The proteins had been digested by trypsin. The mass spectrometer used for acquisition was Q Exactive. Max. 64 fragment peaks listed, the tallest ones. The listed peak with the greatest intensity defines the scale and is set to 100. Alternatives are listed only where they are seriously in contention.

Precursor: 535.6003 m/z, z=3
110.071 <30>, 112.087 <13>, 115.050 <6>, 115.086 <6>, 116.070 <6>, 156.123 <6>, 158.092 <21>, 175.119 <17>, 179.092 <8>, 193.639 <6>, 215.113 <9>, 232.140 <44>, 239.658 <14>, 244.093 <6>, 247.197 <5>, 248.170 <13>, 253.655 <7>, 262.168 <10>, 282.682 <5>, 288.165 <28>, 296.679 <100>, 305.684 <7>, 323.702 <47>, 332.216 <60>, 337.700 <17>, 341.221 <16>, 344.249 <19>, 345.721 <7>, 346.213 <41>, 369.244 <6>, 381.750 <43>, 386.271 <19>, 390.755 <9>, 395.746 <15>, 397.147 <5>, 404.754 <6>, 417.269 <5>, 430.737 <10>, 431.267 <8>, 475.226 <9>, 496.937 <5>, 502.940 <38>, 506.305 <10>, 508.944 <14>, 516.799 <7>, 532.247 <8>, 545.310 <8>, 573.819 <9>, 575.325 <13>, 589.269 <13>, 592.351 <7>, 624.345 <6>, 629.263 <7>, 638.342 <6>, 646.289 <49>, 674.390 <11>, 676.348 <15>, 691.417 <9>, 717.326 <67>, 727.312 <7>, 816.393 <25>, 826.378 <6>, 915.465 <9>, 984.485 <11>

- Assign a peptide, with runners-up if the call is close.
  (tmt)-RHS(ph)VVAGGGGGEGR
Confidence: firm, 99%
Alternatives: nothing close

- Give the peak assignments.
  110.071 → immonium H
112.087 → immonium R-NH3
115.050 → int GG
158.092 → y1-NH3
175.119 → y1
193.639 → b1^2
215.113 → y2-NH3
232.140 → y2
244.093 → int GGE
253.655 → b2-NH3^2
262.168 → b2^2
296.679 → b3-H3PO4^2
346.213 → b4-H3PO4^2
386.271 → b1
395.746 → b5-H3PO4^2
431.267 → b6-H3PO4^2
475.226 → y5
502.940 → prec-H3PO4^3
506.305 → b2-NH3
516.799 → b9-H3PO4^2
532.247 → y6
545.310 → b10-H3PO4^2
573.819 → b11-H3PO4^2
589.269 → y7
592.351 → b3-H3PO4
629.263 → y8-NH3
638.342 → b12-H3PO4^2
646.289 → y8
691.417 → b4-H3PO4
717.326 → y9
816.393 → y10
915.465 → y11
984.485 → y12-H3PO4

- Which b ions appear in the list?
  b1 and b2.